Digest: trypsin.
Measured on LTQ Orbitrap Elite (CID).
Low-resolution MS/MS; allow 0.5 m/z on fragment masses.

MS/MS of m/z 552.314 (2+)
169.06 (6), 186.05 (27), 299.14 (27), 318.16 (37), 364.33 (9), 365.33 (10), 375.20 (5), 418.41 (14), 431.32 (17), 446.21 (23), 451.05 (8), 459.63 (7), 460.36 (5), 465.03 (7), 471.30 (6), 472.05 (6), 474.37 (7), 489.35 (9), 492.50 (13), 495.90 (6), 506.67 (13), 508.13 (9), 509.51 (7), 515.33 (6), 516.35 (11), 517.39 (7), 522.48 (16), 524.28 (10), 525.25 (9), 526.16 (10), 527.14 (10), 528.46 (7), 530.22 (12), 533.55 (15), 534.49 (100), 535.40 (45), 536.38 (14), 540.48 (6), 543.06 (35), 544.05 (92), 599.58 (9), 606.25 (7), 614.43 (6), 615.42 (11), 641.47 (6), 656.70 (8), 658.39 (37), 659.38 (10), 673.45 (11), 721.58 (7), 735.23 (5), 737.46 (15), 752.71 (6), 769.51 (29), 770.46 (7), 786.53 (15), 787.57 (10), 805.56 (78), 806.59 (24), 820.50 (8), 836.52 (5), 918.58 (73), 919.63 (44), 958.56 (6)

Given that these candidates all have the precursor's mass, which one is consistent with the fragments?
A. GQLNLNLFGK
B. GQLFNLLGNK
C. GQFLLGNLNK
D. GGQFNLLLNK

Answer: B
Matched b and y fragment ions: 7 for A, 13 for B, 6 for C and 2 for D.

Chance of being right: 99%
Interpreted peaks: 318.16 [y3], 431.32 [y4], 658.39 [y6], 805.56 [y7], 918.58 [y8], 186.05 [b2], 299.14 [b3], 446.21 [b4], 673.45 [b6], 786.53 [b7], 169.06 [b2-NH3], 769.51 [b7-NH3], 543.06 [precursor-H2O++], 659.38 [y6 iso1], 770.46 [b7-NH3 iso1], 806.59 [y7 iso1], 919.63 [y8 iso1]